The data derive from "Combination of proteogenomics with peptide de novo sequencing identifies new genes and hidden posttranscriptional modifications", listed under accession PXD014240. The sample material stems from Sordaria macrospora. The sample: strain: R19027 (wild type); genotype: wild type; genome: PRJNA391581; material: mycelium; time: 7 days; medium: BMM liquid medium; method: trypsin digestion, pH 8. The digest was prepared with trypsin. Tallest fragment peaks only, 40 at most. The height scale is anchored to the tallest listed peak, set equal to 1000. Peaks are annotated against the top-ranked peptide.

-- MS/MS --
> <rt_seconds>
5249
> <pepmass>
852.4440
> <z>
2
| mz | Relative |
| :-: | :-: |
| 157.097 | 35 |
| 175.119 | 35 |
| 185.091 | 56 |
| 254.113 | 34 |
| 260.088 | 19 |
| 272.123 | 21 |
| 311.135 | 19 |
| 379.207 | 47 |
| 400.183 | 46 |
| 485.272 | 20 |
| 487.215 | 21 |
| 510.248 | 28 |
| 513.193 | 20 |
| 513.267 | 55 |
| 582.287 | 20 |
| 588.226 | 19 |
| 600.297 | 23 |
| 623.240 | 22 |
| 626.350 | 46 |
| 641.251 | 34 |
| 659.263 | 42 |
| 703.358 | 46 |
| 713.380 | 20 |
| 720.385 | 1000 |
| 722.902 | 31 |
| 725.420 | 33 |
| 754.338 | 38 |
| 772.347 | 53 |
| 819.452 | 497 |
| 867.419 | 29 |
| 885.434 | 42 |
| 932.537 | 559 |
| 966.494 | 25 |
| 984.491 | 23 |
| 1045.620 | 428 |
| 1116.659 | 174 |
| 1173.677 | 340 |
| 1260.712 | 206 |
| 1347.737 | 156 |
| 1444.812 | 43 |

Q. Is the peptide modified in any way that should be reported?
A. No, none to report.

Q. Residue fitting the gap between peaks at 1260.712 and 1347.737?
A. It works out to 87.025, which fits serine (S) (residue mass 87.032).

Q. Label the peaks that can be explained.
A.
| m/z | ion |
|---|---|
| 157.097 | int SP-CO |
| 175.119 | y1 |
| 185.091 | int SP |
| 254.113 | int SPS-H2O |
| 260.088 | b3 |
| 272.123 | int SPS |
| 379.207 | y3 |
| 400.183 | int PSSGA |
| 510.248 | y4 |
| 513.193 | b6-H2O |
| 513.267 | int PSSGAL |
| 588.226 | b7 |
| 641.251 | b8-H2O |
| 659.263 | b8 |
| 703.358 | y6-NH3 |
| 720.385 | y6 |
| 722.902 | y14++ |
| 754.338 | b9-H2O |
| 772.347 | b9 |
| 819.452 | y7 |
| 867.419 | b10-H2O |
| 885.434 | b10 |
| 932.537 | y8 |
| 966.494 | b11-H2O |
| 984.491 | b11 |
| 1045.620 | y9 |
| 1116.659 | y10 |
| 1173.677 | y11 |
| 1260.712 | y12 |
| 1347.737 | y13 |

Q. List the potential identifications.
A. GDSPSSGALLVPLMGFR
ID confidence: firm
Not ruled out: n/a

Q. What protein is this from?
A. Mid2 domain-containing protein (SMACR_09694, A0A8S8Z9J4), residues 329 to 345.